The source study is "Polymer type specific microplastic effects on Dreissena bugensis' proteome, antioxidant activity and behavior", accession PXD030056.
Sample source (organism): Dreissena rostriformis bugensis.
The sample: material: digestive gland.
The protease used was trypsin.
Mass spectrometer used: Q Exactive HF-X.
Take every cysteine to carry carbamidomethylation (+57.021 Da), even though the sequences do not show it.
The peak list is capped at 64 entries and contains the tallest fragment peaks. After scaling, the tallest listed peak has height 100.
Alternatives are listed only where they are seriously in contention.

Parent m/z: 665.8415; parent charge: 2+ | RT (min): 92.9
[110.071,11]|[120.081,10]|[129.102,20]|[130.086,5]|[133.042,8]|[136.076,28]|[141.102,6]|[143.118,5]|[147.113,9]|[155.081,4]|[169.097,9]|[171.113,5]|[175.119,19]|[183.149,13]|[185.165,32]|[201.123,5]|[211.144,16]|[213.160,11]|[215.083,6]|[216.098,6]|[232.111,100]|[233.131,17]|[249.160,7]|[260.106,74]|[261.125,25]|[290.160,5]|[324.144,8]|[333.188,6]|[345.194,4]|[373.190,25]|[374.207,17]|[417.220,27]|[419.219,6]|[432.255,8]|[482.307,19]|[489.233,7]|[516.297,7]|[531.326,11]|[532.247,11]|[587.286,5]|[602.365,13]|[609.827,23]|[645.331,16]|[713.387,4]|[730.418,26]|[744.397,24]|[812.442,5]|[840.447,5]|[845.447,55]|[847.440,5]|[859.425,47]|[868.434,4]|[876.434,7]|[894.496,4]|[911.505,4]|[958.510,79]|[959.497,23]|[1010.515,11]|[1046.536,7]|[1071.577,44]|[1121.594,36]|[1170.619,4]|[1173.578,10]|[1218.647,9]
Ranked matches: {"CVIVDVIDQNR": "almost certain, 99%"}
PTMs: only the fixed ones
Molecular formula: C55H95N17O19S
Share of listed intensity explained: 41%
Cleavages seen: 8 of 10
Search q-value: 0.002
Observed mass: 1329.668 Da
Specificity: one end was not made by the enzyme
Stretches of unproven order: C1-V2, Q9-N10
What each peak is:
ion	m/z
a2	232.111
b2	260.106
y7	859.425
y9	1071.577
int(VI-CO)	185.165
y3	417.220
b3	373.190
y6	744.397
y1	175.119
y5	645.331
int(VI)	213.160
y4	532.247
a1	133.042
b5	587.286
a3	345.194